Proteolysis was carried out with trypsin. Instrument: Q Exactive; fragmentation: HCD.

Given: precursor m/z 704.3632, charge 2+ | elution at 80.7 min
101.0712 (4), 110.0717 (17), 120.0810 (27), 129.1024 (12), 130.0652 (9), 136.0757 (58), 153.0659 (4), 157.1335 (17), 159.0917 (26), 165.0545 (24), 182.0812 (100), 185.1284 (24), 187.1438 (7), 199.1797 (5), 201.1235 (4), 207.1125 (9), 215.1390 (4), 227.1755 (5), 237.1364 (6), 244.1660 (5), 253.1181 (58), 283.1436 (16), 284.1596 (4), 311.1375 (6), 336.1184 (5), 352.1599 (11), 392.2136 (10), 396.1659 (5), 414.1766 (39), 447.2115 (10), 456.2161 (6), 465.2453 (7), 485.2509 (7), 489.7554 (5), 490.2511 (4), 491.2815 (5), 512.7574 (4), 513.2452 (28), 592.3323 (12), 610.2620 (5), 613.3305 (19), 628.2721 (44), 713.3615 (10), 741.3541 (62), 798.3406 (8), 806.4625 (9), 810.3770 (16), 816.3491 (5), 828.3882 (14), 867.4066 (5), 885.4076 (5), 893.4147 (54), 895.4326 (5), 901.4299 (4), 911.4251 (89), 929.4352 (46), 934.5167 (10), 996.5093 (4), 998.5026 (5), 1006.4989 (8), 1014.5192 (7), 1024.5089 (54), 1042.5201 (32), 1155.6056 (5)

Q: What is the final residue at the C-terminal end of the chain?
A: It is tyrosine (Y).

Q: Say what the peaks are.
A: 182.0812 y1 | 253.1181 y2 | 414.1766 b3 | 513.2452 b4 | 628.2721 b5 | 741.3541 b6 | 828.3882 b7 | 929.4352 b8 | 1042.5201 b9 | 1155.6056 b10 | 396.1659 b3-H2O | 610.2620 b5-H2O | 810.3770 b7-H2O | 911.4251 b8-H2O | 456.2161 b8-H2O++ | 1024.5089 b9-H2O | 512.7574 b9-H2O++ | 485.2509 a4 | 713.3615 a6 | 1014.5192 a9 | 157.1335 internal IA-CO | 185.1284 internal IA | 187.1438 internal TI-CO | 199.1797 internal II-CO | 201.1235 internal IS | 215.1390 internal TI | 227.1755 internal II | 237.1364 internal HV | 352.1599 internal HVD | 465.2453 internal HVDI | 110.0717 immonium H | 120.0810 immonium F | 136.0757 immonium Y

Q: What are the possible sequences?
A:
1. FEHVDISTIIAY	very strong